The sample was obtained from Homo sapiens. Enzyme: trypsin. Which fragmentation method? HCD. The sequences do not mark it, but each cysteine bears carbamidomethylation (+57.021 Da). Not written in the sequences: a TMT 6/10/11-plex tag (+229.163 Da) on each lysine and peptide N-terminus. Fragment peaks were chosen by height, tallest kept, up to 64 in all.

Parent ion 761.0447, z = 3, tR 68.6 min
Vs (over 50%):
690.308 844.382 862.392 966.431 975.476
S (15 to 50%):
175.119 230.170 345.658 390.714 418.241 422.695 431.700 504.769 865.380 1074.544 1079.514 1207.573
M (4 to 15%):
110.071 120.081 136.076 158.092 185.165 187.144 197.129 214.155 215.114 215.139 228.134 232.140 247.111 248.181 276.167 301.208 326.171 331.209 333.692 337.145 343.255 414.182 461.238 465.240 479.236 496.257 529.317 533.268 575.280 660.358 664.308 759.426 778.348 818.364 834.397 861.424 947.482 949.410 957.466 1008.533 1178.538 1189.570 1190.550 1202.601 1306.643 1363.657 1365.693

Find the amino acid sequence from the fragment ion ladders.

Converting the precursor at m/z 761.0447 (3+) to neutral mass gives 2280.112 Da.

y series from the C-terminal end, starting value H2O + H+ (19.018):
y1 175.119: +156.101 = R
y2 232.140: +57.021 = G
y3 331.209: +99.069 = V
y4 418.241: +87.032 = S
y5 533.268: +115.027 = D
y6 664.308: +131.040 = M
y7 778.348: +114.040 = N
y8 865.380: +87.032 = S
y9 966.431: +101.051 = T
y10 1079.514: +113.083 = L/I
y11 1207.573: +128.059 = Q
y12 1306.643: +99.070 = V
Mass difference, last y ion to MH+: 974.48 = a gap of unknown composition

b series, N-terminal residue first, counted from a proton (1.007):
b1 301.208: +300.201 = A with the terminal +229.16
b2 461.238: +160.030 = C(+57.02)
b3 575.280: +114.042 = N
b4 690.308: +115.028 = D
b6 862.392: +172.084 = a gap, perhaps A + T
b7 975.476: +113.084 = L/I
b8 1074.544: +99.068 = V
b9 1202.601: +128.057 = Q

So far the sequence reads ACND[172.084 Da]LVQLTSNMDSVGR, with masses in place of the unread parts. L stands for leucine or isoleucine, which have the same mass.

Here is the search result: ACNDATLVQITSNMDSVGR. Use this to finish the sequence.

172.084 Da is AT, whose residues add up to 172.085.
Its calculated mass is 2280.104 Da, and the precursor gives 2280.112.

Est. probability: 99%
Annotated peaks: y1-17 158.092, y1 175.119, int TL-28 187.144, int TL-18 197.129, y2-17 215.114, int TL 215.139, int VQ 228.134, tag ion 230.170, y2 232.140, b1 301.208, y3 331.209, y4 418.241, b2 461.238, y5 533.268, b3 575.280, y6 664.308, b4 690.308, y7 778.348, a6 834.397, b6-18 844.382, b6 862.392, y8 865.380, a7 947.482, y9-17 949.410, b7-18 957.466, y9 966.431, b7 975.476, b8 1074.544, y10 1079.514, y11-18 1189.570, y11-17 1190.550, b9 1202.601, y11 1207.573, y12 1306.643